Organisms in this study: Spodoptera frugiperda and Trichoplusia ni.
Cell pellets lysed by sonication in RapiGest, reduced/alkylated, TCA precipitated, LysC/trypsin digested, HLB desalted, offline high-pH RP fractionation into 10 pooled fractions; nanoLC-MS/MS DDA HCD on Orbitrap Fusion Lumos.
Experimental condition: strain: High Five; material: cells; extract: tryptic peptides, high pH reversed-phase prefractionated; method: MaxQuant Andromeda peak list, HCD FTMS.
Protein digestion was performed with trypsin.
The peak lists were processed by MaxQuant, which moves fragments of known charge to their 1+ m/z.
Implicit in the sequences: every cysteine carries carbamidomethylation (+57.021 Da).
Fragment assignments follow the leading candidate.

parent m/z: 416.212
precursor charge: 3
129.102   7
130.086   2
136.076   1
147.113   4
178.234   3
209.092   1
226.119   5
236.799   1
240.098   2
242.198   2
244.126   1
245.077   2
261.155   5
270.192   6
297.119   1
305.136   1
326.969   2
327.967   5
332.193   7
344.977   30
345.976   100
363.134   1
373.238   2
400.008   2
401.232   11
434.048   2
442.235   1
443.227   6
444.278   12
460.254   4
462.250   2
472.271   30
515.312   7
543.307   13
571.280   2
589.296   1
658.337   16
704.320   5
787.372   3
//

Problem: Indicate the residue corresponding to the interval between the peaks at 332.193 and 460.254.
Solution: The two peaks differ by 128.061; this matches glutamine (Q), residue mass 128.059.

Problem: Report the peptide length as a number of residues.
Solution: Residue count: 11.

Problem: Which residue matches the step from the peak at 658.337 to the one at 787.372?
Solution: The spacing comes out at 129.035. That corresponds to glutamate (E), residue mass 129.043.

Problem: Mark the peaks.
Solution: 129.102: y1-H2O | 130.086: y1-NH3 | 147.113: y1 | 242.198: a2 | 244.126: y2-NH3 | 261.155: y2 | 270.192: b2 | 332.193: y3 | 373.238: a3 | 401.232: b3 | 443.227: y4-NH3 | 444.278: a4 | 460.254: y4 | 472.271: b4 | 515.312: a5 | 543.307: b5 | 571.280: y5-H2O | 589.296: y5 | 658.337: b6 | 704.320: y6 | 787.372: b7

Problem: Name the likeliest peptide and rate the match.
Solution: {"RLMAADEQANK": "near certain, 99%"}